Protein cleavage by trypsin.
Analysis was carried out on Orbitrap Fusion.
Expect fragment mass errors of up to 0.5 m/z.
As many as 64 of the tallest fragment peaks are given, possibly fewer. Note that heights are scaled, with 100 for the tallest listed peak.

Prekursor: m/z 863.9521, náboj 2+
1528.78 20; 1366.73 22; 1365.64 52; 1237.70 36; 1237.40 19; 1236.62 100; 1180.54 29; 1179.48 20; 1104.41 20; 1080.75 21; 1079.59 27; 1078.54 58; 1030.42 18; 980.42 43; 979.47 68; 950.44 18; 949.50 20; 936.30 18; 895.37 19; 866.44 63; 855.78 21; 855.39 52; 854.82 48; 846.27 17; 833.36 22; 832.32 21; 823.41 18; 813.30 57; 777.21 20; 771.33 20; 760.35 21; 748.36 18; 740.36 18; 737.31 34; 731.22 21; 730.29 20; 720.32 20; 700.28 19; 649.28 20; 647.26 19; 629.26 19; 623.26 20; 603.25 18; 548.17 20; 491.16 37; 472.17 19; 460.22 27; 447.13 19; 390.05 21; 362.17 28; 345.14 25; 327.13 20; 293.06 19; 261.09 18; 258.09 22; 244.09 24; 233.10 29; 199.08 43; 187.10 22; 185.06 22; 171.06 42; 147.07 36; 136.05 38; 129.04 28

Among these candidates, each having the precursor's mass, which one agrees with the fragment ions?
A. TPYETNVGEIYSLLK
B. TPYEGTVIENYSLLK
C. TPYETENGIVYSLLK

B (TPYEGTVIENYSLLK).

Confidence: very strong
Fragment matches:
- y1-H2O, 129.04
- imm Y, 136.05
- y1, 147.07
- a2, 171.06
- b2, 199.08
- b3, 362.17
- y4, 460.22
- b4, 491.16
- b5, 548.17
- y5, 623.26
- b6, 649.28
- y6-NH3 or a7, 720.32
- b7-H2O, 730.29
- y6, 737.31
- b7, 748.36
- y14^2+, 813.30
- a8, 833.36
- p-H2O^2+, 854.82
- y7, 866.44
- y8, 979.47
- y8 isotope, 980.42
- y9, 1078.54
- y9 isotope, 1079.59
- b10, 1104.41
- y10, 1179.48
- y11, 1236.62
- y12, 1365.64
- y12 isotope, 1366.73
- y13, 1528.78